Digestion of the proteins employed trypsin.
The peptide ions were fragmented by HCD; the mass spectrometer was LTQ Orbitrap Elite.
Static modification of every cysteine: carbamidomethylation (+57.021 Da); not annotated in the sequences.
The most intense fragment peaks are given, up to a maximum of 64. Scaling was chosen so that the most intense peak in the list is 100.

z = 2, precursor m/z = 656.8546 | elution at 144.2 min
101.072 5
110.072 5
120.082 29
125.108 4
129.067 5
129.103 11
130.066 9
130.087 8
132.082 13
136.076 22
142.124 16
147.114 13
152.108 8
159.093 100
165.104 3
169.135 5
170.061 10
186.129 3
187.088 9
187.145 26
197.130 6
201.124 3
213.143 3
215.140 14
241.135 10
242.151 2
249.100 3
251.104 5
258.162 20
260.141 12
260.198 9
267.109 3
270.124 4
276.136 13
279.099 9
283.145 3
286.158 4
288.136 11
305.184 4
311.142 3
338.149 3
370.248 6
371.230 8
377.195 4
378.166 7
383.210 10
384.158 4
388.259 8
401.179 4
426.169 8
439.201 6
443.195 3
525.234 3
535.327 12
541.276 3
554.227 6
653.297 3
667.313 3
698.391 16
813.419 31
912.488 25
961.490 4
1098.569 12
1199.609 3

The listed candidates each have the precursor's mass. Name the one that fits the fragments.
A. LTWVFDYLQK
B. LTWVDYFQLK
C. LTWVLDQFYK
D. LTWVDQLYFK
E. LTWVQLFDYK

B fits best. A count of matched b and y ions gives 7 for A, 10 for B, 6 for C, 7 for D and 6 for E.

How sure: confident, 99%
Peak assignments:
101.07 Q immonium
120.08 F immonium
129.10 y1-H2O
130.09 y1-NH3
136.08 Y immonium
147.11 y1
159.09 W immonium
187.15 a2
197.13 b2-H2O
215.14 b2
242.15 int(QL)
251.10 int(DY-CO)
258.16 int(WV-CO)
260.14 int(TW-CO)
260.20 y2
270.12 int(TW-H2O)
276.14 int(FQ)
279.10 int(DY)
283.15 int(YF-CO)
286.16 int(WV)
288.14 int(TW)
311.14 int(YF)
370.25 y3-H2O
371.23 y3-NH3
378.17 int(VDY)
383.21 b3-H2O
388.26 y3
426.17 int(DYF)
439.20 int(YFQ)
525.23 int(VDYF)
535.33 y4
541.28 y8-NH3²⁺
554.23 int(DYFQ)
698.39 y5
813.42 y6
912.49 y7
1098.57 y8
1199.61 y9